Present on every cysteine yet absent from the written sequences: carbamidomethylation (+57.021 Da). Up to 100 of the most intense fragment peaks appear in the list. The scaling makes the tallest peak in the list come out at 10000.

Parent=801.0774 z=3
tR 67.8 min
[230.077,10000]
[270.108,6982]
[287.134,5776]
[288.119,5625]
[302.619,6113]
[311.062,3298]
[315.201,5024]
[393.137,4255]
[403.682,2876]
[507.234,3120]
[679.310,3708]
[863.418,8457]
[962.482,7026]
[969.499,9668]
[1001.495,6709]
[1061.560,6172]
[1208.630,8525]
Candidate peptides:
  TGQLQQYNFIFVVGASEKESR: highly likely, 90%
Elemental formula: C107H165N29O34 | Mass error: +1.2 ppm | Backbone bonds with an ion: 6 of 20 | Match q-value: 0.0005 | Measured neutral mass: 2400.210 Da | Stretches of unproven order: T1-Q3, Q5-I10, G14-R21
Peak assignments: 863.418 [y8], 962.482 [y9], 1061.560 [y10], 1208.630 [y11], 1001.495 [y17^2+], 287.134 [b3], 270.108 [b3-17], 288.119 [int ASE]

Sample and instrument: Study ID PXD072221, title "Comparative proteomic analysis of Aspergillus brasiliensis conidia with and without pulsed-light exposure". Organism: Aspergillus brasiliensis CBS 101740. The sample: strain: CBS 101740; material: conidia; treatment: pulsed light; dose: 1.24 J/cm2. Protease used: trypsin. Instrument: Q Exactive HF.